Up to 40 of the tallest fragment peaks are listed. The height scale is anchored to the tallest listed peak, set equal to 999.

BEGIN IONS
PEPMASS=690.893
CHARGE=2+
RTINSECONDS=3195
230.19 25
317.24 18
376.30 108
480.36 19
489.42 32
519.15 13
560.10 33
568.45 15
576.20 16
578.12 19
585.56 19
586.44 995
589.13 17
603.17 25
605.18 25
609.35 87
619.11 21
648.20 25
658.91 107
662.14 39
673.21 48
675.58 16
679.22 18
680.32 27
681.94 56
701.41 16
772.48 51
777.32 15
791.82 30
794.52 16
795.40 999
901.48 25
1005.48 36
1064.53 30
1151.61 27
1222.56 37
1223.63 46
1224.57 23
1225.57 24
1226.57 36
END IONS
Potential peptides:
  (+229.16)-SYEADPLK(+229.16): 0.99
Mods: a TMT 6/10/11-plex tag on the N-terminus and a TMT 6/10/11-plex tag on K8; Monoisotopic mass: 1379.7702 Da; Intensity explained: 77%; Backbone bonds with an ion: 7 of 7; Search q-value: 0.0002; Source protein: Glutathione S-transferase C-terminal domain-containing protein (GSTCD, Q8NEC7); Residues: 116-123; Taxon: Homo sapiens; Residues the ladder does not order: none
Peaks accounted for:
317.24,b1
376.30,y1
489.42,y2
568.45,y3-H2O
586.44,y3
609.35,b3
680.32,b4
681.94,p-H2O^2
772.48,y5
795.40,b5
901.48,y6
1005.48,b7
1064.53,y7

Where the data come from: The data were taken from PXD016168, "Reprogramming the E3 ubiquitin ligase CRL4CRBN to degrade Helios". In terms of species, the sample is from Homo sapiens. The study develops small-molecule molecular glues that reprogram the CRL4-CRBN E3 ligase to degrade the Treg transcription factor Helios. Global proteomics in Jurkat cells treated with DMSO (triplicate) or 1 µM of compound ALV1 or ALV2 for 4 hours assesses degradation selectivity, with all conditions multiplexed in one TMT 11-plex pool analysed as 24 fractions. Proteolytic enzyme: trypsin. Instrument: Orbitrap Fusion Lumos; fragmentation: CID. Fragments were measured at unit resolution, so match them within 0.5 m/z.